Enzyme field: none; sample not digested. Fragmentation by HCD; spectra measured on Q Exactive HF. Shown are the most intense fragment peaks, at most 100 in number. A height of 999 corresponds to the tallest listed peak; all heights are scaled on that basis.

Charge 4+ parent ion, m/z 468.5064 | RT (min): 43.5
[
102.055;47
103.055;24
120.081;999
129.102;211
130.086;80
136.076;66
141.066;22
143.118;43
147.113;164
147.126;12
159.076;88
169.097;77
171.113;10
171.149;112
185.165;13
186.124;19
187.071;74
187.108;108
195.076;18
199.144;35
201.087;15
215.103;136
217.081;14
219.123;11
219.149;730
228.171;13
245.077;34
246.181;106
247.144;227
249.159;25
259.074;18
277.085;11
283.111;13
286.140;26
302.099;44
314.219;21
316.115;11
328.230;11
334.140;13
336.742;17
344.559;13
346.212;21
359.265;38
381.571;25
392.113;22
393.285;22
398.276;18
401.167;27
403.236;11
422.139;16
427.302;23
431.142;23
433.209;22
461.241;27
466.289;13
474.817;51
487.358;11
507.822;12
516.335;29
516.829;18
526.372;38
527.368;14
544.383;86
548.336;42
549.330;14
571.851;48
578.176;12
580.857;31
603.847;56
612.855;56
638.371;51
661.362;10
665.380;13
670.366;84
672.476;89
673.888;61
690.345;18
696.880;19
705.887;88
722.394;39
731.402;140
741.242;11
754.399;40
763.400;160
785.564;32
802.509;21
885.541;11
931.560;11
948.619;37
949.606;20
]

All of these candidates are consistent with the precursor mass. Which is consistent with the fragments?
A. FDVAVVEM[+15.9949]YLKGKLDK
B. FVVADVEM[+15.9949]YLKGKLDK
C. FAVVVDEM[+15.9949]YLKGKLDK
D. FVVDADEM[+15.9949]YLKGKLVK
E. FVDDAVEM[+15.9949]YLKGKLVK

Option D: FVVDADEM[+15.9949]YLKGKLVK. b and y ions matched in the spectrum: 3 for A, 5 for B, 1 for C, 19 for D and 14 for E.

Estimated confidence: 99%
Peak identities: {"102.055": "immonium E", "120.081": "immonium F", "129.102": "y1-H2O", "130.086": "y1-NH3", "136.076": "immonium Y", "147.113": "y1", "159.076": "internal DA-CO", "171.149": "internal VV-CO", "186.124": "internal KG", "187.071": "internal DA", "187.108": "internal VD-CO", "199.144": "internal VV", "215.103": "internal VD", "217.081": "internal DE-CO", "219.149": "a2", "228.171": "y2-H2O", "245.077": "internal DE", "246.181": "y2", "247.144": "b2", "259.074": "internal EM[+15.9949]-H2O", "277.085": "internal EM[+15.9949]", "286.140": "internal VDA", "302.099": "internal DAD", "314.219": "internal KGK", "316.115": "internal ADE", "328.230": "y6-NH3++", "336.742": "y6++", "346.212": "b3", "359.265": "y3", "392.113": "internal DEM[+15.9949]", "393.285": "y7++", "398.276": "internal GKLV", "401.167": "internal VDAD", "427.302": "internal LKGK", "431.142": "internal DADE", "461.241": "b4", "474.817": "y8++", "487.358": "y4", "516.335": "y9-CH4SO++", "544.383": "y5", "548.336": "y9++", "580.857": "y10-CH4SO++", "603.847": "y10-H2O++", "612.855": "y10++", "638.371": "y11-CH4SO++", "661.362": "y11-H2O++", "670.366": "y11++", "672.476": "y6", "673.888": "y12-CH4SO++", "696.880": "y12-H2O++", "705.887": "y12++", "731.402": "y13-CH4SO++", "754.399": "y13-H2O++", "763.400": "y13++", "785.564": "y7", "948.619": "y8"}